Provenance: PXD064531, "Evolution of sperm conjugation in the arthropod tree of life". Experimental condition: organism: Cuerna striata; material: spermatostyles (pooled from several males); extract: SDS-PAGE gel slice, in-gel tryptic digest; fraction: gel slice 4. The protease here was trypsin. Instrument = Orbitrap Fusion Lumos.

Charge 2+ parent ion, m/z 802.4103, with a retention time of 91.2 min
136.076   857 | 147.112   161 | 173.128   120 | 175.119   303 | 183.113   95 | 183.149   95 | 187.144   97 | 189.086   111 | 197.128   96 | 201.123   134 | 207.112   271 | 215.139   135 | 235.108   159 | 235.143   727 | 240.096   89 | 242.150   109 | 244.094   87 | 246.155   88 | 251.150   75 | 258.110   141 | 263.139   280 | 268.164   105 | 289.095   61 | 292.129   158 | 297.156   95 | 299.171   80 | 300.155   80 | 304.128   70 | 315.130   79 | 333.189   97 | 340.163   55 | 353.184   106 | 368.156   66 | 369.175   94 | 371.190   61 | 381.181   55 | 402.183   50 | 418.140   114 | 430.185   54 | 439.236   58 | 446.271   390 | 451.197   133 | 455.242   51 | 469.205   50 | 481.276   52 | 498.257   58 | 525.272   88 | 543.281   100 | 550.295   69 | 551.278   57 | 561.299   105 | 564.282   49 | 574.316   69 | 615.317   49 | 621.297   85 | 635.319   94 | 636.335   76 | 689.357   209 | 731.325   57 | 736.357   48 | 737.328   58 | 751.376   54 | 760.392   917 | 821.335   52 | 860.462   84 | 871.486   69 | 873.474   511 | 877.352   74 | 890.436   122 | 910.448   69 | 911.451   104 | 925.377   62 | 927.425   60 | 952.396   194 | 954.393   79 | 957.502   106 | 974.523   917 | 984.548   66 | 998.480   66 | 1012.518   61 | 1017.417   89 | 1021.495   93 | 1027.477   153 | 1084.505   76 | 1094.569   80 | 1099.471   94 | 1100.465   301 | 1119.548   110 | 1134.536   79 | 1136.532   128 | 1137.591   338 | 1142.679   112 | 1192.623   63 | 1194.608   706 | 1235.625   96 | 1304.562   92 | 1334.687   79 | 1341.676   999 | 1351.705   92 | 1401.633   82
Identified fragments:
y1 +R: 175.12
y2 +A: 246.16
y3 +S: 333.19
y4 +I: 446.27
y5 +D: 561.30
y6 +Q: 689.36
y7 +A: 760.39
y8 +I: 873.47
y9 +T: 974.52
y10 +Y: 1137.59
y11 +G: 1194.61
y12 +F: 1341.68
b2 +YV: 263.14
y9-NH3: 957.50
a2: 235.14
int IS-CO: 173.13
int IS-H2O: 183.11
int TI-CO: 187.14
int TI-H2O: 197.13
int IS: 201.12
int TI: 215.14
int QD: 244.09
int AQD: 315.13
int FGYT: 469.21
immonium Y: 136.08
Peptide: YVFGYTIAQDISAR (0.99)
Chemical formula: C74H110N18O22 | Explained intensity: 55% | Bond coverage: 12 of 13